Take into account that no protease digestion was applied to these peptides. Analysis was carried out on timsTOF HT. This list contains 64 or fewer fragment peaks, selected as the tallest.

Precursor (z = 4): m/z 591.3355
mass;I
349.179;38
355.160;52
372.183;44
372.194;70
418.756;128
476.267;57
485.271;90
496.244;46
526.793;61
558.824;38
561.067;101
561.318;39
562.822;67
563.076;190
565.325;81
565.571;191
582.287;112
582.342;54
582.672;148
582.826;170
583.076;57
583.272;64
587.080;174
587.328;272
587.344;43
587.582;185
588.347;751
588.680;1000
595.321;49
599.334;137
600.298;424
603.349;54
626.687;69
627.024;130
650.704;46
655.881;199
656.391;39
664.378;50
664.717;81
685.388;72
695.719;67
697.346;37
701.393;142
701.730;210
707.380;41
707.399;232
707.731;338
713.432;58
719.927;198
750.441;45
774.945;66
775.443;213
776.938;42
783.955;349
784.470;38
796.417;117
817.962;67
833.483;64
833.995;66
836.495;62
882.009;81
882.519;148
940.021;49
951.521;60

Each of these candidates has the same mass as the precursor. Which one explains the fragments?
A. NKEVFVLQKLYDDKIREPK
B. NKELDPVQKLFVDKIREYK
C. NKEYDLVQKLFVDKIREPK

Candidate B: NKELDPVQKLFVDKIREYK. Compare the matched b and y ions: 4 for A, 22 for B and 3 for C.

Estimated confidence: 99%
Ion assignments: y14 3+ iso1 (588.680); y14 3+ (588.347); b5 (600.298); y12 2+ (783.955); y17 3+ iso1 (707.731); p-NH3 4+ iso1 (587.328); y17 3+ (707.399); y12-NH3 2+ (775.443); y10 2+ (655.881); y11 2+ (719.927); p-NH3 4+ iso2 (587.582); p-NH3 4+ (587.080); y9 2+ (599.334); y15 3+ iso1 (627.024); y6 2+ (418.756); b7 (796.417); b5-H2O (582.287); b4 (485.271); y16 3+ iso1 (664.717); y14 2+ (882.009); y15 3+ (626.687); y18 4+ (562.822); y12-H2O 2+ (774.945); y13 2+ (833.483); b5-NH3 (583.272); y6 (836.495); b9 2+ (526.793); y7 (951.521); int. PVQKLF (713.432); y7 2+ (476.267); b3-NH3 (355.160); y16 3+ (664.378); y4 (595.321); b3 (372.183); b6 2+ (349.179); b6 (697.346)